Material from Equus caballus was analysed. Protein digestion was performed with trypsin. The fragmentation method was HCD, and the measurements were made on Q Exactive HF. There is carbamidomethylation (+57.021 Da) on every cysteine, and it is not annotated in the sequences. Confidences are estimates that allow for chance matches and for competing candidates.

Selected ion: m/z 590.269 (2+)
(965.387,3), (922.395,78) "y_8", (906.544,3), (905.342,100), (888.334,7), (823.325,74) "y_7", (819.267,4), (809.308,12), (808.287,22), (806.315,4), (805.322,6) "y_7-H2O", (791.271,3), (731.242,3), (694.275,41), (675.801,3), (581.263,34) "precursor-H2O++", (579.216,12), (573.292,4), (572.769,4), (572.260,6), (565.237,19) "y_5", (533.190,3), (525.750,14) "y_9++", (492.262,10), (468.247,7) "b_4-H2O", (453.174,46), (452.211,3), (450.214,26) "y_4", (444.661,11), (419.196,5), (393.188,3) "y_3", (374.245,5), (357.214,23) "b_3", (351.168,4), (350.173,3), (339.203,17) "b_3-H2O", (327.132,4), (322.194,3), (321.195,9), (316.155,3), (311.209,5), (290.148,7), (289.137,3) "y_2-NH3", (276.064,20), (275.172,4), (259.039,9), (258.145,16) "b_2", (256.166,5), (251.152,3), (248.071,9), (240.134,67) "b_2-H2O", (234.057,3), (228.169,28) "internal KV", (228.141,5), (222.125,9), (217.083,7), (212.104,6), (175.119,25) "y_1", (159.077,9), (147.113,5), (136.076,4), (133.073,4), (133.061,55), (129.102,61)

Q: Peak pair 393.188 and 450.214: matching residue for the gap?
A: A gap of 57.026 fits glycine (G), residue mass 57.021.

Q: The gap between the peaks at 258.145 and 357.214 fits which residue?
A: Observed 99.069, residue mass 99.068, matched to valine (V).

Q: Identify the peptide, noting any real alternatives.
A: EKVEEDGSMR
How sure: 0.99

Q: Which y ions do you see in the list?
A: y1, y3, y4, y5, y7, y8 and y9.

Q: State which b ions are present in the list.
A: b2 and b3.